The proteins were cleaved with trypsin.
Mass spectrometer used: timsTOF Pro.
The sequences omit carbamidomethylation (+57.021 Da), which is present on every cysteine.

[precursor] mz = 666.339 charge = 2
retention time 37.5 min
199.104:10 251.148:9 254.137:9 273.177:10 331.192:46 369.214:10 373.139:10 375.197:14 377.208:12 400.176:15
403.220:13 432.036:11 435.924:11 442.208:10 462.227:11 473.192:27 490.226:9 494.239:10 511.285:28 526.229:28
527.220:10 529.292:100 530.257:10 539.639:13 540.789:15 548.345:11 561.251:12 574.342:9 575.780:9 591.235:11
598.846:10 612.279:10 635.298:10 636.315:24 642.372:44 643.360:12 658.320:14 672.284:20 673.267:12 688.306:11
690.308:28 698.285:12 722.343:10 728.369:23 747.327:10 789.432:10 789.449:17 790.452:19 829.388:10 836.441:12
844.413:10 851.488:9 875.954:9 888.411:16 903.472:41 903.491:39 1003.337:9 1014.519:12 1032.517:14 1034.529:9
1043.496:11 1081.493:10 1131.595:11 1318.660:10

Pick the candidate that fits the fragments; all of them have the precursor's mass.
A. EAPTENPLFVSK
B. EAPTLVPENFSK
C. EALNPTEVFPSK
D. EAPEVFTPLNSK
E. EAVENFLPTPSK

Candidate E: EAVENFLPTPSK. b and y ions matched in the spectrum: 1 for A, 1 for B, 2 for C, 1 for D and 8 for E.

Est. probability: 0.99
Peak assignments: y3 at 331.192, NFL internal at 375.197, VENF internal at 490.226, y5-H2O at 511.285, y5 at 529.292, y6 at 642.372, b6-H2O at 672.284, b6-NH3 at 673.267, b6 at 690.308, y7 at 789.449, y8 at 903.491, y9-H2O at 1014.519, y9 at 1032.517, b10-NH3 at 1081.493, y10 at 1131.595